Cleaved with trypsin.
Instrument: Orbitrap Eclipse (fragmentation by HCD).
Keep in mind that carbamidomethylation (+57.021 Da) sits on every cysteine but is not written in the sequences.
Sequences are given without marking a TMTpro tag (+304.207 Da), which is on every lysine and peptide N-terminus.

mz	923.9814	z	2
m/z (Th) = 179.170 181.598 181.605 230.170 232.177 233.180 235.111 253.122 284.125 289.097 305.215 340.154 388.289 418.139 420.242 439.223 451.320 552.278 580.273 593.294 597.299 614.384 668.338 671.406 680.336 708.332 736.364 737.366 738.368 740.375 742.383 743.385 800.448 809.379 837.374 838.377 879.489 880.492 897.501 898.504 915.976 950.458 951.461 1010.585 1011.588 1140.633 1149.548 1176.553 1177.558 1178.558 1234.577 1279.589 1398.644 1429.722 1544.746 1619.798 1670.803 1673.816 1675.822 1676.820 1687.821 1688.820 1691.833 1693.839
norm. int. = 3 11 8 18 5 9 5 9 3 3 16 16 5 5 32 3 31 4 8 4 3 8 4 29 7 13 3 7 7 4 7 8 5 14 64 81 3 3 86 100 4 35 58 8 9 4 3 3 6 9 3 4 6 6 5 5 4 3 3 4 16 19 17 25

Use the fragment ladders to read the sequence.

The precursor at m/z 923.9814, charge 2+, has a neutral mass of 1845.948 Da.

Here is the y series, read from the C-terminus and starting from water plus a proton (19.018):
y1 451.320: +432.302 = K(+304.21)
y2 614.384: +163.064 = Y
y3 671.406: +57.022 = G
y4 800.448: +129.042 = E
y5 897.501: +97.053 = P
y6 1010.585: +113.084 = L/I
Last y ion to whole peptide (MH+): 836.37 = an unassigned stretch

b ladder (N-terminus first), start = proton (1.007):
b1 420.242: +419.235 = D with the terminal +304.21
b2 580.273: +160.031 = C(+57.02)
b3 708.332: +128.059 = Q
b4 837.374: +129.042 = E
b5 950.458: +113.084 = L/I
b7 1176.553: +226.095 = tentatively E + P, order unknown
Last b -> MH+ - H2O (whole peptide): 652.39 = an unassigned stretch

The peptide comes out as DCQEIPEGYK, calculated mass 1845.943 Da. Telling L from I takes more than these masses.

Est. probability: 99%
Ion assignments:
897.501 → y5
837.374 → b4
950.458 → b5
420.242 → b1
451.320 → y1
671.406 → y3
305.215 → tag ion
809.379 → a4
708.332 → b3
1011.588 → y6 isotope
614.384 → y2
580.273 → b2
1010.585 → y6
680.336 → a3
418.139 → int CQE
800.448 → y4
552.278 → a2
284.125 → int PEG
879.489 → y5-H2O
1176.553 → b7